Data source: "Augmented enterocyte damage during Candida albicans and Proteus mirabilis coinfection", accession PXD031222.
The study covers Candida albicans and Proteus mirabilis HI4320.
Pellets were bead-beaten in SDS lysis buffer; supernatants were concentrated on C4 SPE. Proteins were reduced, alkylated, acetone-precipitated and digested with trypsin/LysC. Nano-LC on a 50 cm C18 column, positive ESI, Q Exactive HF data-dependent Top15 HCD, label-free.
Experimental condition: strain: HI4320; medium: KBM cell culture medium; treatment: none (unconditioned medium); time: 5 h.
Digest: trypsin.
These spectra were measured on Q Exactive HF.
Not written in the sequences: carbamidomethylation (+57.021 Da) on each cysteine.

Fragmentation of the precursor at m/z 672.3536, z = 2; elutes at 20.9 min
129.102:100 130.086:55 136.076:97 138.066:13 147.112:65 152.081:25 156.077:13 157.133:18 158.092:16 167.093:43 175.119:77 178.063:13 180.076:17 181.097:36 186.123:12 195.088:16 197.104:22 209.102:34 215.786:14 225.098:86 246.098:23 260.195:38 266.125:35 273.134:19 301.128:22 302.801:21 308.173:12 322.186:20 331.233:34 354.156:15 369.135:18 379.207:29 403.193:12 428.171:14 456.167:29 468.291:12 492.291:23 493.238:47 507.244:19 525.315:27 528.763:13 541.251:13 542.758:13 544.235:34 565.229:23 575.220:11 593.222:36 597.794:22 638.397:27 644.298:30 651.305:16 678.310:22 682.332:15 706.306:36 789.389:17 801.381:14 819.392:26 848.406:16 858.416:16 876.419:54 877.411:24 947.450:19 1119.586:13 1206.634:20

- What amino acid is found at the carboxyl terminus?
  Lysine, symbol K.

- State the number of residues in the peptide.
  It contains 12 residues.

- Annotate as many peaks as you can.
  129.102 = y1-H2O, 130.086 = y1-NH3, 147.112 = y1, 197.104 = a2, 225.098 = b2, 260.195 = y2, 266.125 = GHA internal, 308.173 = LGH internal, 322.186 = AHL internal, 331.233 = y3, 369.135 = CAH internal, 379.207 = LGHA internal, 428.171 = a4, 456.167 = b4, 468.291 = y4, 507.244 = b9++, 525.315 = y5, 542.758 = b10++, 565.229 = a5, 575.220 = b5-H2O, 593.222 = b5, 638.397 = y6, 678.310 = a6, 706.306 = b6, 801.381 = b7-H2O, 819.392 = b7, 876.419 = b8, 1206.634 = y11

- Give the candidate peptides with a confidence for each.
  HSCAHLLGHAIK
ID confidence: 99%
Competing matches: none

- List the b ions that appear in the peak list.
  b2, b4, b5, b6, b7, b8, b9 and b10.

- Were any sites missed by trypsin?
  None.

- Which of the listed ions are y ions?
  y1, y2, y3, y4, y5, y6 and y11.